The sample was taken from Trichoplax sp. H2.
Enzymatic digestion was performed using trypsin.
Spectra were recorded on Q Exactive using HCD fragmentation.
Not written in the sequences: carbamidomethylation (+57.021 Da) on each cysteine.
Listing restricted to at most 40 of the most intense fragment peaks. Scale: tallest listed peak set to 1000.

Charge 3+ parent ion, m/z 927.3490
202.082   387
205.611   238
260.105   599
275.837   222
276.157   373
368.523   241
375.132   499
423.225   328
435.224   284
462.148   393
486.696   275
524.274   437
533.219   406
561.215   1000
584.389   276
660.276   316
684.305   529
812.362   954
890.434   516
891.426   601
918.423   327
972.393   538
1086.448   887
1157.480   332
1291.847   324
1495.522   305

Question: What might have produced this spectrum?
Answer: {"VCDWVNDCADGSDEANCGACTFEK": "99%"}

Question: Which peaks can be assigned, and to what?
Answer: [(561.215, "b4"), (812.362, "y7"), (1086.448, "y9"), (260.105, "b2"), (972.393, "y8"), (684.305, "y5"), (375.132, "b3"), (524.274, "y4"), (533.219, "a4"), (462.148, "int. CDW"), (276.157, "y2"), (1157.480, "y10"), (423.225, "y3"), (660.276, "b5"), (486.696, "y8^2+")]

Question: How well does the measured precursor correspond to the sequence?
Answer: A theoretical m/z of 927.3491 puts the error at -0.1 ppm.

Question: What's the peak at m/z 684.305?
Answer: Ion y5 is the peak at m/z 684.305: the last 5 residues (CTFEK), charge 1+.

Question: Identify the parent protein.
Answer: MAM domain-containing protein (TRIADDRAFT_59475, B3S5U1, Trichoplax adhaerens), residues 2290 to 2313.

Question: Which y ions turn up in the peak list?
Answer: y2, y3, y4, y5, y7, y8, y9 and y10.